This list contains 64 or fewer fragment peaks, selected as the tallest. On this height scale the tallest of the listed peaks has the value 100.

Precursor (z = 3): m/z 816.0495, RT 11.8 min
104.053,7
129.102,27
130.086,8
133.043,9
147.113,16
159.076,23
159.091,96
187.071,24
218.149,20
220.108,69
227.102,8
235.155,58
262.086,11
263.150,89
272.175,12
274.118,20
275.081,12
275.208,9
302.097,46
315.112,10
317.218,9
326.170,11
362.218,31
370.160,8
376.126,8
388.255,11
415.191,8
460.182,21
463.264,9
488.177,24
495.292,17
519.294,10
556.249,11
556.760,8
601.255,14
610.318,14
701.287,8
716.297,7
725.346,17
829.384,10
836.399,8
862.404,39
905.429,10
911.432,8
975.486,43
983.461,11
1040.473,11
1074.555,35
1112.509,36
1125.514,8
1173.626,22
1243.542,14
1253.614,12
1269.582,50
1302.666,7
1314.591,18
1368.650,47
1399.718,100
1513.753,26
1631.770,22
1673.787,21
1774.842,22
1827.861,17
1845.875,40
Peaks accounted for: y1 +K 147.11 | y2 +K 275.21 | y4 +GY 495.29 | y5 +D 610.32 | y6 +D 725.35 | y7 +H 862.40 | y8 +L 975.49 | y9 +V 1074.56 | y10 +V 1173.63 | y11 +E 1302.67 | y12 +P 1399.72 | y13 +N 1513.75 | y14 +C[+57.0215] 1673.79 | y15 +T 1774.84 | y16 +A 1845.88 | b2 +DA 187.07 | b3 +D 302.10 | b4 +W 488.18 | b5 +L 601.26 | y1-H2O 129.10 | y1-NH3 130.09 | y16-H2O 1827.86 | a2 159.08 | a4 460.18 | internal PE 227.10 | internal TC[+57.0215] 262.09 | internal C[+57.0215]N 275.08 | internal PEV 326.17 | internal TC[+57.0215]N 376.13 | imm C(cam) 133.04 | imm W 159.09
Top candidate: DADWLATC[+57.0215]NPEVVLHDDGYKK 0.99
PTMs: carbamidomethylation on C8
Molecular formula: C107H160N28O36S
Calculated mass: 2445.1271 Da
Precursor error: -0.2 ppm
Explained intensity: 54%
Cleavages seen: 18 of 20
Observed mass: 2445.127 Da
Residues the ladder does not order: D1-A2, G18-Y19

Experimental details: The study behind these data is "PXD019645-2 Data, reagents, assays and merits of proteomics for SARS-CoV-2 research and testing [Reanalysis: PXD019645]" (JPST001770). The proteins underwent trypsin digestion. Instrument: Orbitrap Fusion Lumos.